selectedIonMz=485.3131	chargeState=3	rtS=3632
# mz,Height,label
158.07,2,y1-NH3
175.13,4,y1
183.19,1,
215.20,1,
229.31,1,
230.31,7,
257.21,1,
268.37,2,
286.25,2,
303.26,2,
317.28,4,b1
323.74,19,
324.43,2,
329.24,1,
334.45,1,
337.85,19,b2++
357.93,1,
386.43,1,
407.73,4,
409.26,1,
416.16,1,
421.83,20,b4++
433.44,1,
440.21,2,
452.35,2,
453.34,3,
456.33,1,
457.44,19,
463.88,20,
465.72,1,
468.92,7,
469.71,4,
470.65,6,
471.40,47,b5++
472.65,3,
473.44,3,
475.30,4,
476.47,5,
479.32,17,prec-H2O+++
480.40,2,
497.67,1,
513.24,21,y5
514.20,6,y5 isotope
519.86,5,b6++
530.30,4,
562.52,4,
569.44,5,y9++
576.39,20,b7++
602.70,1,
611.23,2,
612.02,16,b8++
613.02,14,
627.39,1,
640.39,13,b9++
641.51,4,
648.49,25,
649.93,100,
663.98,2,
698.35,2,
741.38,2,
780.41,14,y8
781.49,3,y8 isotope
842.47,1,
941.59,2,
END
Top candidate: [TMT6plex]-SK[TMT6plex]PAVPIAGR
Conf.: 0.99
Lower-ranked matches: none close
Theoretical neutral mass: 1452.9182 Da; Mass error: -0.5 ppm; Share of listed intensity explained: 42%; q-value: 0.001; Order taken from the database: P3-A4

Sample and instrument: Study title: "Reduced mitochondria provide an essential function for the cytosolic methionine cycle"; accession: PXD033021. The sample originates from Paratrimastix pyriformis. The sample: material: cells; tmt channels: differential centrifugation subcellular fractions (LOPIT). The peptides result from digestion with trypsin. Instrument and fragmentation method: Orbitrap Fusion, CID. Low-resolution MS/MS; allow 0.5 m/z on fragment masses.